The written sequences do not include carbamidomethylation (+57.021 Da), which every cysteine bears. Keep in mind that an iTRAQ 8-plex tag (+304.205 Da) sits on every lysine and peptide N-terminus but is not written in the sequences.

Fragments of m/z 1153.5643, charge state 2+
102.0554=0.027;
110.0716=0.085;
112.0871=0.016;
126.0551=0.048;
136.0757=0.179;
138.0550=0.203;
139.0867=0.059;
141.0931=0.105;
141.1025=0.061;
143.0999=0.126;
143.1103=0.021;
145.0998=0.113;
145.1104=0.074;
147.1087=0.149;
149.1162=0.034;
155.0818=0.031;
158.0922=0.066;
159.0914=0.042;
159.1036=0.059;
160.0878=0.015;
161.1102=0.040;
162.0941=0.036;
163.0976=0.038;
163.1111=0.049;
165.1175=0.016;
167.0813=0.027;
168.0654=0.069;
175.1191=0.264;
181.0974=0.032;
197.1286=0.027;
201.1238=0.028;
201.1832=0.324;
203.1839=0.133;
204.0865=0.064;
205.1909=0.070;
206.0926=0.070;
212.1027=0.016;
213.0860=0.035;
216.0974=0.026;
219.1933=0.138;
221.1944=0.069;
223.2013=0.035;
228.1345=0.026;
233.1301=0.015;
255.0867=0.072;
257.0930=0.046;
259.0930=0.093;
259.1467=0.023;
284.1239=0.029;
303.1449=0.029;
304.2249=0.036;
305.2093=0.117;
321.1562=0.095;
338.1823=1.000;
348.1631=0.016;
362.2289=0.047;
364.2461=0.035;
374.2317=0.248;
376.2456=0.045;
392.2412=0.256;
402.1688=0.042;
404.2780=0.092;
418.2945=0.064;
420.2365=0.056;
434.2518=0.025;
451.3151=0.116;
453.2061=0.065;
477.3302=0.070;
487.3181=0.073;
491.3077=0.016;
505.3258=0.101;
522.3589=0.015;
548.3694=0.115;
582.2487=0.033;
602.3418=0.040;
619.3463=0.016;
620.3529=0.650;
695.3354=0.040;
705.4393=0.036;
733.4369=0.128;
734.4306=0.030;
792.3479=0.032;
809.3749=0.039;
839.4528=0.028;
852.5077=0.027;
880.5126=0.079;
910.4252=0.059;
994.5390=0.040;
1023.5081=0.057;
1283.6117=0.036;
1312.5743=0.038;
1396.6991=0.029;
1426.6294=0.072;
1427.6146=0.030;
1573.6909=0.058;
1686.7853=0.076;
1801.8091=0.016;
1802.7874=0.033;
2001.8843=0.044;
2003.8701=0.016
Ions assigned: {"y1 +R": 175.1191, "y2 +Y": 338.1823, "y3 +D": 453.2061, "y4 +E": 582.2487, "y5 +L": 695.3354, "y6 +N": 809.3749, "y7 +T": 910.4252, "y8 +I": 1023.5081, "y10 +CE": 1312.5743, "y11 +N": 1426.6294, "y12 +F": 1573.6909, "y13 +L": 1686.7853, "y14 +D": 1801.8091, "b1 +S": 392.2412, "b2 +L": 505.3258, "b3 +D": 620.3529, "b4 +L": 733.4369, "b5 +F": 880.5126, "b6 +N": 994.5390, "b8 +CE": 1283.6117, "b9 +I": 1396.6991, "y1-NH3": 158.0922, "y2-NH3": 321.1562, "y6-NH3": 792.3479, "b2-H2O": 487.3181, "b3-H2O": 602.3418, "a1": 364.2461, "a2": 477.3302, "a4": 705.4393, "a5": 852.5077, "internal TN": 216.0974, "internal NL": 228.1345, "imm(E)": 102.0554, "imm(R-NH3)": 112.0871, "imm(Y)": 136.0757, "tag ion": 305.2093}
Best match: SLDLFNCEITNLEDYR (confidence 0.99)
Modified residues: only the fixed ones
Elemental formula: C93[13C]7H156N25[15N]O34S
Calculated mass: 2305.1203 Da
Precursor mass error: -2.7 ppm
Bond coverage: 14 of 15
Protein match: Acidic leucine-rich nuclear phosphoprotein 32 family member E (ANP32E, Q9BTT0)
Protein positions: 117-132

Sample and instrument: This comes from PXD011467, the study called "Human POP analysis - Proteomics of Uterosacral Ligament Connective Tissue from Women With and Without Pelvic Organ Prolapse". The sample originates from Homo sapiens. The sample: material: uterosacral ligament connective tissue. Digestion protease: trypsin. Source instrument: Q Exactive.